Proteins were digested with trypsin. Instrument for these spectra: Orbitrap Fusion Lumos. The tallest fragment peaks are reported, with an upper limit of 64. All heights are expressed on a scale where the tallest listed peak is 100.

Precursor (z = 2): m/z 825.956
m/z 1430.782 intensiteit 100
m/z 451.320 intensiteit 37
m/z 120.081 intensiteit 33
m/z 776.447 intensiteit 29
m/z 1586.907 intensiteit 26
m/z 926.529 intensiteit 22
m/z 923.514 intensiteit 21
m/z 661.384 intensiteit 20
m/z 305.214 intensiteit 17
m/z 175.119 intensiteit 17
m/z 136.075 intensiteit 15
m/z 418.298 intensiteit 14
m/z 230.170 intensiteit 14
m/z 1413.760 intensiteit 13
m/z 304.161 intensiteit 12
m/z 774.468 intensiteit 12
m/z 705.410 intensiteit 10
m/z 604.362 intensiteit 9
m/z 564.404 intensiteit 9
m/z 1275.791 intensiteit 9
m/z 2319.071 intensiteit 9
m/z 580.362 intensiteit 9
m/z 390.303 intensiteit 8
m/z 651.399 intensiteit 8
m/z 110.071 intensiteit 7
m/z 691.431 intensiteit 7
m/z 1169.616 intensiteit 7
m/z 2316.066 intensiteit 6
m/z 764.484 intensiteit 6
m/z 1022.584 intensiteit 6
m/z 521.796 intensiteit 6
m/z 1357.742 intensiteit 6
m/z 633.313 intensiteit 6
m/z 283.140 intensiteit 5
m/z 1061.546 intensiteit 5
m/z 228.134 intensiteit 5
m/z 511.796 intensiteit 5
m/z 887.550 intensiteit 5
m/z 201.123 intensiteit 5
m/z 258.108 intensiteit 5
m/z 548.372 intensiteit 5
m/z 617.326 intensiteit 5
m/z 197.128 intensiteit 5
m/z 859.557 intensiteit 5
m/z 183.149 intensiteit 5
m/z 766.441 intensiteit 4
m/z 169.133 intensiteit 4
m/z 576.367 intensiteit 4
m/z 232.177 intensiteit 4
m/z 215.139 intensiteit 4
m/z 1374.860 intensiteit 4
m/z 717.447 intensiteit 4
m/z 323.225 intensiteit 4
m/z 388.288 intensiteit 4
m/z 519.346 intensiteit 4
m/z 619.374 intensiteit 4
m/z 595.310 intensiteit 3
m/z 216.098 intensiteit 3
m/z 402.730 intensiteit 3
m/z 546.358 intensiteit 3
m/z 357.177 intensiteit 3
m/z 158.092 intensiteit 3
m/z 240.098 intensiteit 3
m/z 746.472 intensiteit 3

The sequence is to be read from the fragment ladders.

A neutral mass of 1649.897 Da follows from the precursor at m/z 825.956 with charge 2+.

With water plus a proton (19.018) as the starting point, the y ladder from the C-terminus reads:
y1 175.119: +156.101 = R
y2 304.161: +129.042 = E
y ion 617.326: +313.165 = a stretch of undetermined residues
From the last y ion up to MH+: 1033.58 = a stretch of undetermined residues

b ions, from the N-terminus, starting at a proton (1.007):
b1 418.298: +417.291 = L/I with the terminal +304.21
b2 546.358: +128.060 = Q
b3 661.384: +115.026 = D
b4 774.468: +113.084 = L/I
b5 887.550: +113.082 = L/I

The complement of y 617.326 lies 147.04 from b 887.550: M(+15.99)

Combined: (+304.21)-LQDLLM(+15.99)<313.165>ER. These steps give only the mass of each gap. L stands for leucine or isoleucine, which have the same mass.

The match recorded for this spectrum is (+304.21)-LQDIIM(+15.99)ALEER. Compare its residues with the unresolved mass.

- ALE: calculated 313.164, observed 313.165
Calculated mass 1649.898 Da; observed 1649.897 Da.

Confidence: near certain, 99%
Fragment matches: 158.092 = y1-NH3, 175.119 = y1, 304.161 = y2, 305.214 = cleaved tag, 390.303 = a1, 418.298 = b1, 546.358 = b2, 617.326 = y5, 661.384 = b3, 746.472 = a4, 774.468 = b4, 859.557 = a5, 887.550 = b5, 926.529 = y8-CH4SO, 1169.616 = y10-CH4SO
Another precursor seems to contribute: (+304.21)-ITGEAFVQFASQELAEK(+304.21) (3+, m/z 826.12): 451.320 = y1, 519.346 = b2, 576.367 = b3, 580.362 = y2, 651.399 = y3, 705.410 = b4, 764.484 = y4, 776.447 = b5, 923.514 = b6, 1022.584 = b7